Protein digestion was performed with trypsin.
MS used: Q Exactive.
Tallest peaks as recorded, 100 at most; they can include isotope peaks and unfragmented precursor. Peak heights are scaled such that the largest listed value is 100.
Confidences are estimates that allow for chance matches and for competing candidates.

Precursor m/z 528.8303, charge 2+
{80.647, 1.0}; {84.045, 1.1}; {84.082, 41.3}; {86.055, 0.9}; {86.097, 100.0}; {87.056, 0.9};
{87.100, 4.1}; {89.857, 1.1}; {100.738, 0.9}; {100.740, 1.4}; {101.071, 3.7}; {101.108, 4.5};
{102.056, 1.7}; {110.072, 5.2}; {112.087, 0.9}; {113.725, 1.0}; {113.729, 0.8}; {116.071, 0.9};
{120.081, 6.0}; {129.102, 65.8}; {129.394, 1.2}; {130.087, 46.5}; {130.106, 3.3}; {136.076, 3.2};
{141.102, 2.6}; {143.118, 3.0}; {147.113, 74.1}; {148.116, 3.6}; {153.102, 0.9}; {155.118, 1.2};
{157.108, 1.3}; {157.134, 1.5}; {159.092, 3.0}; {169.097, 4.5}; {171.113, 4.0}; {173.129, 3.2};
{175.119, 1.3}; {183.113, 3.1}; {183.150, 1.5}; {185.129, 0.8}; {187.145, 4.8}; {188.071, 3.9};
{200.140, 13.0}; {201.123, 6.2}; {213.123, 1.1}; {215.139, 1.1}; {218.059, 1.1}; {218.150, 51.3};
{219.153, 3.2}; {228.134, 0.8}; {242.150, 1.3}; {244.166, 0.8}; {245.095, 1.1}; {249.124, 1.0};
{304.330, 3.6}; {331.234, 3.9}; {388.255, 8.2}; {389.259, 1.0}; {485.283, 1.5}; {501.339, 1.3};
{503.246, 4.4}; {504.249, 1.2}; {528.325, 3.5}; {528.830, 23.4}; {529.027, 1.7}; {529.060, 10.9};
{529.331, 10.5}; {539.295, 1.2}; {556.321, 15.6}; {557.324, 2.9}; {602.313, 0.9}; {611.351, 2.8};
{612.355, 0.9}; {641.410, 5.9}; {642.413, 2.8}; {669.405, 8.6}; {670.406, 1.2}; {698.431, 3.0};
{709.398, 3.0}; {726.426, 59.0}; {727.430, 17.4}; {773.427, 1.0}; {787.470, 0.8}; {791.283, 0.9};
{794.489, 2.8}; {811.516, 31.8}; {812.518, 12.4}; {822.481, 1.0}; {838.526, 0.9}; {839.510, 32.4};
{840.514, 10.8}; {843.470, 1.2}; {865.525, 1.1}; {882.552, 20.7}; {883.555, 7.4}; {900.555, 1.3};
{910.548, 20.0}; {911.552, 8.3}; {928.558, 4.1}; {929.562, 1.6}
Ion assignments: 86.097 imm. L/I; 147.113 y1; 129.102 y1-H2O; 726.426 b7; 218.150 y2; 130.087 y1-NH3; 84.082 imm. K-NH3; 839.510 b8; 811.516 a8; 528.830 p(2+); 882.552 a9; 910.548 b9; 727.430 b7 isotope; 556.321 b5; 200.140 y2-H2O; 812.518 a8 isotope; 840.514 b8 isotope; 529.331 p(2+) isotope; 669.405 b6; 911.552 b9 isotope; 388.255 y4; 883.555 a9 isotope; 201.123 y2-NH3; 641.410 a6; 101.108 imm. K; 87.100 imm. L/I isotope; 171.113 internal LG; 331.234 y3; 148.116 y1 isotope; 528.325 a5; 130.106 y1-H2O isotope; 219.153 y2 isotope; 143.118 internal LG-CO; 698.431 a7; 709.398 b7-NH3; 557.324 b5 isotope; 642.413 a6 isotope; 485.283 b4; 157.134 internal AL-CO; 501.339 y5; 242.150 internal ALG; 900.555 y9; 539.295 b5-NH3; 670.406 b6 isotope; 389.259 y4 isotope; 822.481 b8-NH3; 112.087 imm. R-NH3; 87.056 imm. N; 228.134 internal LN; 787.470 y8; 185.129 internal AL
Candidates:
#1 RLNTALGLAK 99%
Modified residues: none
Molecular formula: C46H85N15O13
Matched intensity: 87%
Backbone bonds with an ion: 8 of 9